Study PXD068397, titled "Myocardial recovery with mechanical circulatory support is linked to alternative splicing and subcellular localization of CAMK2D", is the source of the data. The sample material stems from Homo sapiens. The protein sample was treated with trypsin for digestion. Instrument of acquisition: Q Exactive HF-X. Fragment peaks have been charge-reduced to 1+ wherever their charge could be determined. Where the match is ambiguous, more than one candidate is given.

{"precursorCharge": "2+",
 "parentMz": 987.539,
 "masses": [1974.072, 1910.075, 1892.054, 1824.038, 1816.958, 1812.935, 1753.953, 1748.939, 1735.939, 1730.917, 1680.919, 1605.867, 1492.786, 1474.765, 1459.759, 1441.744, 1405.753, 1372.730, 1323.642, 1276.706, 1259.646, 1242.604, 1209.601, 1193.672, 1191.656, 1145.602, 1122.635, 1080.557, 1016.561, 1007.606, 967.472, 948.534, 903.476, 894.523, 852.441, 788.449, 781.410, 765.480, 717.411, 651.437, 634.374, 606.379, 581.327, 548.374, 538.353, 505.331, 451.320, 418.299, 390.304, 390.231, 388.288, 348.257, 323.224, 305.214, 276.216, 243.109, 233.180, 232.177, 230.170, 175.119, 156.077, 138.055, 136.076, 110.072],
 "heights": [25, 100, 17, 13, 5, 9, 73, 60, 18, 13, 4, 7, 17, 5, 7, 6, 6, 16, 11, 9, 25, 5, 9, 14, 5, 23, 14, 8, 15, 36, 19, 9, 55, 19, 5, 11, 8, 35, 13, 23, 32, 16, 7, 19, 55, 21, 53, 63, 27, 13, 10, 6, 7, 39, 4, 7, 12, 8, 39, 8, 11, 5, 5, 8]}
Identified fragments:
- 418.299: b1
- 903.476: b6-CH4SO
- 538.353: y2
- 451.320: y1
- 305.214: tag ion
- 1007.606: y6
- 765.480: y4
- 634.374: b3
- 390.304: a1
- 1974.072: parent
- 1259.646: b9-CH4SO
- 1145.602: b8-CH4SO
- 651.437: y3
- 505.331: b2
- 967.472: b6
- 894.523: y5
- 1492.786: y11-CH4SO
- 1372.730: b10-CH4SO
- 606.379: a3
- 1016.561: b7-CH4SO
- 1193.672: y8
- 1122.635: y7
- 717.411: b4-CH4SO
- 1323.642: b9
- 788.449: b5-CH4SO
- 1276.706: y9-CH4SO
- 1209.601: b8
- 781.410: b4
- 1080.557: b7
- 1459.759: b11-CH4SO
- 1405.753: y10-CH4SO
- 852.441: b5
Possible sequences:
1. [TMTpro]-LSEM[Oxidation]ADLENLSK[TMTpro]	99%
Mods: a TMTpro tag on the N-terminus, oxidation on M4 and a TMTpro tag on K12
Bonds covered: 11 of 11
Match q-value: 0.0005
Taxon: Homo sapiens
Order taken from the database: none